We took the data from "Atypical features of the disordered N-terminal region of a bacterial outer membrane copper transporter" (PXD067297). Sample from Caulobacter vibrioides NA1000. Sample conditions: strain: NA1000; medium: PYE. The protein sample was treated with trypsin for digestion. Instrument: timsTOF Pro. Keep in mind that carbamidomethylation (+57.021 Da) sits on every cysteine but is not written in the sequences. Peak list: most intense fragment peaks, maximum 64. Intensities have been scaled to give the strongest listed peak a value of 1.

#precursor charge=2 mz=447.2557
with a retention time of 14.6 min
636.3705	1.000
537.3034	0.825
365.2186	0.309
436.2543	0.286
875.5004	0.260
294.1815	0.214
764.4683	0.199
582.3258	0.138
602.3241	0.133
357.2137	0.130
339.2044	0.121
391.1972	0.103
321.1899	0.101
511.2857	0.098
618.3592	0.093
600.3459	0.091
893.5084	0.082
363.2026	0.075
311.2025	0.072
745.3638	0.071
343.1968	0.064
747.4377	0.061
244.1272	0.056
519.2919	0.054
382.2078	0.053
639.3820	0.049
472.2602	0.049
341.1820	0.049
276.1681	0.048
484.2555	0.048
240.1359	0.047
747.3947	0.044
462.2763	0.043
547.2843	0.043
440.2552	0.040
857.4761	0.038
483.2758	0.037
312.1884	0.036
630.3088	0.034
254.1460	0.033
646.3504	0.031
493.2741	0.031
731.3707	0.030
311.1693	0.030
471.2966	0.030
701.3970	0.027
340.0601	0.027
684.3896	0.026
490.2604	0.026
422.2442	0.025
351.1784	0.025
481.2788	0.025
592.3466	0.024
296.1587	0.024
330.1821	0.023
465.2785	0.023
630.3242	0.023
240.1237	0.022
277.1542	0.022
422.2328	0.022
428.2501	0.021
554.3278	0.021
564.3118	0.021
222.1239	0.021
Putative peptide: EKVTAAFK, high, 99%
Mods: none
Calculated mass: 892.5018 Da
Precursor mass error: -5.6 ppm
Explained intensity: 67%
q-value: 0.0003
Protein's organism: Caulobacter vibrioides
Stretches of unproven order: F7-K8
Assignments: 636.3705 y6 | 537.3034 y5 | 365.2186 y3 | 436.2543 y4 | 294.1815 y2 | 764.4683 y7 | 582.3258 b6-H2O | 357.2137 b3 | 339.2044 b3-H2O | 391.1972 internal TAAF | 511.2857 b5-H2O | 618.3592 y6-H2O | 893.5084 precursor | 343.1968 internal VTAA | 747.4377 y7-NH3 | 244.1272 internal TAA | 519.2919 y5-H2O | 240.1359 b2-H2O | 440.2552 b4-H2O | 277.1542 y2-NH3